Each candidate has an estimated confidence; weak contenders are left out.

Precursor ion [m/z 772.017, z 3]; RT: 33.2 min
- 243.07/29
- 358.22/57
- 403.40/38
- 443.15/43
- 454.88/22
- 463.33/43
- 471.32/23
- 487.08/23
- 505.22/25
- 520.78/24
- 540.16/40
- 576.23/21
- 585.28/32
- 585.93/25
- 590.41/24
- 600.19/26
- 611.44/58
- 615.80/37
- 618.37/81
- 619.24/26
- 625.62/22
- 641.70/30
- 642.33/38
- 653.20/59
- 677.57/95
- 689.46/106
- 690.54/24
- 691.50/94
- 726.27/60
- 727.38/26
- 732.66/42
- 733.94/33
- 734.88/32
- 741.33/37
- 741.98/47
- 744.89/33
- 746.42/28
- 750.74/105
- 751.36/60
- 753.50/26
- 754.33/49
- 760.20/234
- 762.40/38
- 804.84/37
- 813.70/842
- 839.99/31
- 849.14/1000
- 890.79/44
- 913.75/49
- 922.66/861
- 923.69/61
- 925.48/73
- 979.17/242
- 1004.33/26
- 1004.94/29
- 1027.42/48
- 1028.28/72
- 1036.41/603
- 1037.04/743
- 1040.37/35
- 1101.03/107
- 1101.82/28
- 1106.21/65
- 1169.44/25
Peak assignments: y4 at 403.40 | y6 +AH at 611.44 | y7 +D at 726.27 | y9 +QA at 925.48 | y10 +D at 1040.37 | y11 +Q[Deamidated] at 1169.44 | y11^2+ at 585.28 | y13^2+ +AL at 677.57 | y16^2+ +GSQ at 813.70 | y17^2+ +A at 849.14 | y18^2+ +M[Oxidation] at 922.66 | y19^2+ +L at 979.17 | y20^2+ +D at 1036.41 | y20^3+ at 691.50 | y21^2+ +E at 1101.03 | b2 +IE at 243.07 | b3 +D at 358.22 | b4 +L at 471.32 | b5 +M[Oxidation] at 618.37 | b6 +A at 689.46 | b7 +G at 746.42 | b14-H2O^2+ at 750.74 | b5 13C at 619.24 | b6 13C at 690.54 | y7 13C at 727.38
Candidate: IEDLM[Oxidation]AGSQALQ[Deamidated]DQADAHGGNR, near certain
Share of listed intensity explained: 66%
Bonds covered: 14 of 21
Neutral mass: 2313.029 Da
Order taken from the database: S8-Q9, A10-L11, Q14-A15, A17-H18, G19-R22

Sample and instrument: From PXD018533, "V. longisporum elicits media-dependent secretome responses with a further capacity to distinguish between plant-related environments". Sample source (organism): Verticillium longisporum. Supernatant proteins precipitated with TCA/acetone, separated by 12% SDS-PAGE, lanes cut into ten slices, in-gel trypsin digestion; C18 PepMap nano-LC with LTQ Velos Pro MS/MS; Proteome Discoverer Sequest/Mascot search, spectral counting. The sample: strain: Vl43; material: culture supernatant (exoproteome); medium: simulated xylem medium; time: 4 days in test medium after 4 days pre-culture. Protease for the digest: trypsin. The peptide ions were fragmented by CID; the mass spectrometer was LTQ Orbitrap Velos. Fragment masses are of low resolution, good to about 0.5 m/z.